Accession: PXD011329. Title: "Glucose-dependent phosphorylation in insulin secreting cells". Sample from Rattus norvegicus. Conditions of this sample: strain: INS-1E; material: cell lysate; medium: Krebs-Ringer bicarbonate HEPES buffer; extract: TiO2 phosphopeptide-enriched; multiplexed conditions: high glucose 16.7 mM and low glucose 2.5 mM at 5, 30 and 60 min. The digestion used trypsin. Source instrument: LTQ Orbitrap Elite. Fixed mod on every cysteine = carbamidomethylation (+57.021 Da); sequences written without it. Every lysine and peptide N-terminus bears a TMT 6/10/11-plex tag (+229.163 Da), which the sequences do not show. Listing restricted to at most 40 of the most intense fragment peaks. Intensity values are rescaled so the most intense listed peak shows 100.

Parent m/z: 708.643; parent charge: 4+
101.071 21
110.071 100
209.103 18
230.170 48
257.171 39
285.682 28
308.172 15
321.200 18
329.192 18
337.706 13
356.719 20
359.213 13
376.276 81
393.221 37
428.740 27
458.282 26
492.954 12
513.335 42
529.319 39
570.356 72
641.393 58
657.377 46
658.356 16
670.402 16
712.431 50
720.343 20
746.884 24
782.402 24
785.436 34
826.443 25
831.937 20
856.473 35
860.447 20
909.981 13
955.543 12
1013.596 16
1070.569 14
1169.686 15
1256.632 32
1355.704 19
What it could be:
* EVAQQAVDADVHAVGVSTLAAGHK, 99%
Molecular formula: C117[13C]8H205N33[15N]2O39
Bond coverage: 20 of 23
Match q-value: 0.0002
Source protein: Methylmalonyl-CoA mutase, mitochondrial (Mmut, D3ZKG1)
Protein's organism: Rattus norvegicus
Order not shown by the fragments: A9-D10, S17-L19
Interpreted peaks:
m/z 110.07: immonium H
m/z 376.28: y1
m/z 570.36: y3
m/z 641.39: y4
m/z 712.43: y5
m/z 230.17: tag ion
m/z 657.38: b4
m/z 513.34: y2
m/z 257.17: y2++
m/z 529.32: b3
m/z 856.47: b6
m/z 785.44: b5
m/z 1256.63: b10
m/z 285.68: y3++
m/z 458.28: b2
m/z 782.40: b13++
m/z 746.88: b12++
m/z 101.07: immonium Q
m/z 831.94: b14++
m/z 860.45: b15++
m/z 356.72: y5++
m/z 1355.70: b11
m/z 321.20: y4++
m/z 209.10: int. HA
m/z 1013.60: y8
m/z 670.40: y12++
m/z 308.17: int. VHA
m/z 1169.69: y10
m/z 1070.57: b8
m/z 359.21: b1
m/z 909.98: b16++
m/z 492.95: y13+++
m/z 955.54: b7